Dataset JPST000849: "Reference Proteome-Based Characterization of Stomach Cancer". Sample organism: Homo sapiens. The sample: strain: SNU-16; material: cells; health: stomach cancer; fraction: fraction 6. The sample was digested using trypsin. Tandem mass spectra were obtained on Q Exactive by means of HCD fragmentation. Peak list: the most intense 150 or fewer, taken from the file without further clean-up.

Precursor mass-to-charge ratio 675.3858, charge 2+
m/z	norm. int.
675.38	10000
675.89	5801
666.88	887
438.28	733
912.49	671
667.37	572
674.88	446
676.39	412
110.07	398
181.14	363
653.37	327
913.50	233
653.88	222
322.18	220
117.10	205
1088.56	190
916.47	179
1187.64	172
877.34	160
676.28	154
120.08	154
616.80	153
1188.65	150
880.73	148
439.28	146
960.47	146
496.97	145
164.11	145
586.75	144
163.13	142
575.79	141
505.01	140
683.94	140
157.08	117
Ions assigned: y1-18 = 163.13, y1-17 = 164.11, y1 = 181.14, y3-17 = 322.18, y4 = 438.28, y4 iso1 = 439.28, precursor-17^2+ = 666.88, precursor^2+ = 675.38, precursor^2+ iso1 = 675.89, precursor^2+ iso2 = 676.39, b8 = 912.49, b8 iso1 = 913.50, y8 = 916.47, y10 = 1088.56, y11 = 1187.64, y11 iso1 = 1188.65
Suggested sequence: R(+6.02)VTAYTVDVTGR(+6.02)
Estimated probability: 0.85
Close rivals: another sequence or form (confidence 0.15)
Molecular formula: C45[13C]12H96N18O19; Precursor error: +5.1 ppm; Explained intensity: 84%; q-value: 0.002; Protein match: Neuroblast differentiation-associated protein AHNAK (AHNAK, Q09666); Location: 156-167; Species: Homo sapiens; Observed mass: 1348.757 Da; Order not fixed by the main ion series: T3-A4, Y5-D8, V9-G11